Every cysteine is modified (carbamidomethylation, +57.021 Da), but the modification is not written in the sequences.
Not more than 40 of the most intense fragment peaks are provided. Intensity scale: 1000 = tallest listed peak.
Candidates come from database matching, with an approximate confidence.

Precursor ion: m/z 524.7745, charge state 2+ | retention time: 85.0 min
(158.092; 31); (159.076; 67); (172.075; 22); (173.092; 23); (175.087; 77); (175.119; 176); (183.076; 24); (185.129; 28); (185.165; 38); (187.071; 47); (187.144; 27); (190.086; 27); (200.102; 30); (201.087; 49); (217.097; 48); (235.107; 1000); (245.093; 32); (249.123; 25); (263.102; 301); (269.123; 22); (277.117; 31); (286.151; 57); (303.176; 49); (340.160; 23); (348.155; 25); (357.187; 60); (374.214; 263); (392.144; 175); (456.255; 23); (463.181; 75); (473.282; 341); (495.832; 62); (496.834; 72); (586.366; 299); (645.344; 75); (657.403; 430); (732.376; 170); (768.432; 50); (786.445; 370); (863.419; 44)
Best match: DFEALVAQR
Estimated confidence: very high, 99%
Elemental formula: C46H73N13O15 | Calculated monoisotopic mass: 1047.5349 Da | Intensity explained: 83% | Bond coverage: 7 of 8 | Source protein: Transcriptional regulator, LysR family (SPO3779, Q5LLY6) | Position in protein: 8-16 | Species: Ruegeria pomeroyi
Assigned peaks: 158.092 is y1-NH3+ | 173.092 is int(EA-CO) | 175.119 is y1+ | 183.076 is int(EA-H2O) | 185.129 is int(AL) | 200.102 is int(AQ) | 201.087 is int(EA) | 235.107 is a2+ | 245.093 is b2-H2O+ | 249.123 is int(FE-CO) | 263.102 is b2+ | 277.117 is int(FE) | 286.151 is y2-NH3+ | 303.176 is y2+ | 348.155 is int(FEA) | 357.187 is y3-NH3+ | 374.214 is y3+ | 392.144 is b3+ | 456.255 is y4-NH3+ | 463.181 is b4+ | 473.282 is y4+ | 586.366 is y5+ | 657.403 is y6+ | 768.432 is y7-H2O+ | 786.445 is y7+

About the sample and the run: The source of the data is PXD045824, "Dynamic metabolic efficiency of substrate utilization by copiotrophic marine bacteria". Species listed for the study: Alteromonas macleodii and Ruegeria pomeroyi DSS-3. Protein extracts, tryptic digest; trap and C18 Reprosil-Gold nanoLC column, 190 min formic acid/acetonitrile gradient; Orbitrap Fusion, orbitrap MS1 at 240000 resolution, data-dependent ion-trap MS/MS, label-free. The sample: strain: DSS-3; material: cells; medium: acetate. Peptides were produced with trypsin as the protease. The mass spectrometer was Orbitrap Fusion.